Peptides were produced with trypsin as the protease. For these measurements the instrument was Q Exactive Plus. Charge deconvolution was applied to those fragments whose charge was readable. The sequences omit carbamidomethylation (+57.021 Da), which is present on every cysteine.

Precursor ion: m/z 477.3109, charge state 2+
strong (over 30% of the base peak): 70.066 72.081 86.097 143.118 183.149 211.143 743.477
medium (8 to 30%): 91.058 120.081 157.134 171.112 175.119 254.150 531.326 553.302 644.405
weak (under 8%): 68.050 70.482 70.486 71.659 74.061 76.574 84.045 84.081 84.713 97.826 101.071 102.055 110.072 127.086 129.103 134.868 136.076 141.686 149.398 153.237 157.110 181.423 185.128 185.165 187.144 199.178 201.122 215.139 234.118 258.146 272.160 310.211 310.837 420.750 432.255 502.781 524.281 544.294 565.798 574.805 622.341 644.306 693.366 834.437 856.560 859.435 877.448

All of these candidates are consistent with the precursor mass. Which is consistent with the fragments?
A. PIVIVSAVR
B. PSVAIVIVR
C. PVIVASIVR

A
The matched b and y ions number 8 for A, 2 for B and 4 for C.

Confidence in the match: 99%
Fragment ions:
* 72.081 = imm V
* 86.097 = imm L/I
* 743.477 = y(7)
* 143.118 = internal AV-CO
* 70.066 = imm P
* 183.149 = a(2)
* 211.143 = b(2)
* 644.405 = y(6)
* 171.112 = internal AV
* 175.119 = y(1)
* 531.326 = y(5)
* 856.560 = y(8)
* 432.255 = y(4)
* 310.211 = b(3)
* 157.110 = y(1)-H2O
* 258.146 = internal VSA